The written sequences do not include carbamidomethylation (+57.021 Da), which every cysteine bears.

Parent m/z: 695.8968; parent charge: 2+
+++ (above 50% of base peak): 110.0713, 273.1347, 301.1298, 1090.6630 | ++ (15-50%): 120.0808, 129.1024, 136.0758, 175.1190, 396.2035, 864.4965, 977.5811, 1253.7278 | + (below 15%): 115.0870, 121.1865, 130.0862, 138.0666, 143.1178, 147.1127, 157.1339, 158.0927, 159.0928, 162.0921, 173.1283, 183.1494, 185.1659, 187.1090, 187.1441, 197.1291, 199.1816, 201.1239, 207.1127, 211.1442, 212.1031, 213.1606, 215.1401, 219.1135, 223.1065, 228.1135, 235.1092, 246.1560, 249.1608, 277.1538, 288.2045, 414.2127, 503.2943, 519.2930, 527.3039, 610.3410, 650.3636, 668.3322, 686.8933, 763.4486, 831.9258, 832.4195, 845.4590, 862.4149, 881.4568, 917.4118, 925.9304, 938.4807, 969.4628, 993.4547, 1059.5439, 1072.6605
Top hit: HYLLTLFSVAAR (high, 99%)
Modified residues: none
Chemical formula: C66H103N17O16
Theoretical neutral mass: 1389.7769 Da
Mass error: +1.6 ppm
Explained intensity: 80%
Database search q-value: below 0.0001
Source protein: A disintegrin and metalloproteinase with thrombospondin motifs 1 (ADAMTS1, Q9UHI8)
Neutral mass: 1389.779 Da
Identified fragments:
- 110.07: Imm-H
- 120.08: Imm-F
- 136.08: Imm-Y
- 158.09: y1-NH3
- 175.12: y1
- 187.11: internal SV
- 187.14: internal LT-CO
- 197.13: internal LT-H2O
- 207.11: internal FS-CO
- 215.14: internal LT
- 235.11: internal FS
- 246.16: y2
- 249.16: internal YL-CO
- 273.13: a2
- 277.15: internal YL
- 301.13: b2
- 396.20: b3-H2O
- 414.21: b3
- 503.29: y5
- 527.30: b4
- 610.34: b5-H2O
- 650.36: y6
- 686.89: p-H2O++
- 763.45: y7
- 864.50: y8
- 977.58: y9
- 1072.66: y10-H2O
- 1090.66: y10
- 1253.73: y11

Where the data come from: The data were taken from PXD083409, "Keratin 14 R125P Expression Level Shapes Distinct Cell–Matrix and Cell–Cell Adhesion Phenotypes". In terms of species, the sample is from Homo sapiens. Recorded for this sample: material: integrin adhesion complexes from keratinocytes; time: 72 h culture; extract: DTBP-crosslinked integrin adhesion complex isolation, in-gel trypsin digestion. Protease used: trypsin. Analysis was carried out on Q Exactive HF.